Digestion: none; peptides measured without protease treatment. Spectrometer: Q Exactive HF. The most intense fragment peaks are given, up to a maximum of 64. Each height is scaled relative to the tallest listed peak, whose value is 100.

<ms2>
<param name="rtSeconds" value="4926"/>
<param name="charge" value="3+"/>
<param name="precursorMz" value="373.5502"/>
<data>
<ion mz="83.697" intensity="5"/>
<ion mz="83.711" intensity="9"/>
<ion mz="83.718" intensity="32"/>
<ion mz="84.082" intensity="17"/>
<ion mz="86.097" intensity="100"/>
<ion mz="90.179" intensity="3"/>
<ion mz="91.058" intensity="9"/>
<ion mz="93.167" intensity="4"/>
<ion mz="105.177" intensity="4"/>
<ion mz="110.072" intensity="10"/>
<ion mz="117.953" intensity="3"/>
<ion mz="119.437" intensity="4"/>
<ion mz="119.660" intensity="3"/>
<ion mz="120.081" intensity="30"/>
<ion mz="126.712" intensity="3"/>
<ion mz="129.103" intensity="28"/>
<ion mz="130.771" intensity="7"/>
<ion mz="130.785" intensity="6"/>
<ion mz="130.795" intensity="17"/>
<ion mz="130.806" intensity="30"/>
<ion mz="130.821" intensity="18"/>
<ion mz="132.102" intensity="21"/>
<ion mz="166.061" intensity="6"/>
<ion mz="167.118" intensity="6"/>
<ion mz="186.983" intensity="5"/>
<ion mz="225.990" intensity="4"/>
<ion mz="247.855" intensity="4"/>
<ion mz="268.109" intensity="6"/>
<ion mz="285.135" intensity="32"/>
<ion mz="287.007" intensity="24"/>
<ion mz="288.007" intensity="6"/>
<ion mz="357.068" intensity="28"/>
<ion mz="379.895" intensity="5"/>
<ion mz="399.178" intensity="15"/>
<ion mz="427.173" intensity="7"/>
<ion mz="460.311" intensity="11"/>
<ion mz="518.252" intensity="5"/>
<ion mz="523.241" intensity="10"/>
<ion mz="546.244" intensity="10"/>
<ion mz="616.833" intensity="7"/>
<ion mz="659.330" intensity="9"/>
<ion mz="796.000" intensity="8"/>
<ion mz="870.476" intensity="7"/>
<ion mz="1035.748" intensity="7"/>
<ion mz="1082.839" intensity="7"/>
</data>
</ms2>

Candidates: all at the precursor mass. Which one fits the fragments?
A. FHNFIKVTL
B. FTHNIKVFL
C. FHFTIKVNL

FHNFIKVTL, listed as A.

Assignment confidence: secure
Peak labels: 86.097 imm. L/I | 285.135 b2+ | 120.081 imm. F | 132.102 y1+ | 84.082 imm. K-NH3 | 399.178 b3+ | 460.311 y4+ | 546.244 b4+ | 110.072 imm. H | 659.330 b5+ | 518.252 a4+